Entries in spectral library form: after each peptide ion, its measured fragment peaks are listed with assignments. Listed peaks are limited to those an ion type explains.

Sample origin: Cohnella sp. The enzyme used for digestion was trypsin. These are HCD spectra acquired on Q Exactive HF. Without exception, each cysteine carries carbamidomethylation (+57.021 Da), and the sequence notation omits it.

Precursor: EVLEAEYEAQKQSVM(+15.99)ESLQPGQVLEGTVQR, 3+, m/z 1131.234
175.119 = 0.040 "y1"
201.123 = 0.072 "a2"
229.118 = 0.080 "b2"
243.134 = 0.059 "int. LE"
283.140 = 0.070 "int. QPG"
324.194 = 0.043 "b3-H2O"
342.204 = 0.054 "b3"
382.209 = 0.040 "int. PGQV"
471.244 = 0.040 "b4"
542.284 = 0.046 "b5"
560.317 = 0.151 "y5"
592.326 = 0.275 "y11++"
647.348 = 0.062 "y12-H2O++"
671.326 = 0.085 "b6"
689.358 = 0.114 "y6"
802.442 = 0.143 "y7"
834.393 = 0.050 "b7"
901.513 = 0.085 "y8"
975.447 = 0.043 "b17-H2O++"
1086.595 = 0.062 "y10"
1183.644 = 1.000 "y11"
1294.674 = 0.054 "y12-NH3"
1311.703 = 0.145 "y12"
1424.785 = 0.043 "y13"
Est. probability: 99%

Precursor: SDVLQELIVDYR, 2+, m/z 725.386
102.056 = 0.107 "Imm-E"
136.076 = 0.290 "Imm-Y"
203.066 = 0.295 "b2"
242.151 = 0.115 "int. LQ"
302.135 = 1.000 "b3"
338.182 = 0.779 "y2"
371.193 = 0.134 "int. LQE"
415.219 = 0.199 "b4"
453.212 = 0.253 "y3"
509.270 = 0.134 "y8-H2O++"
552.279 = 0.273 "y4"
665.360 = 0.428 "y5"
672.324 = 0.145 "b6"
778.448 = 0.546 "y6"
907.486 = 0.763 "y7"
1018.531 = 0.191 "y8-NH3"
1035.551 = 0.760 "y8"
1148.631 = 0.359 "y9"
Est. probability: 99%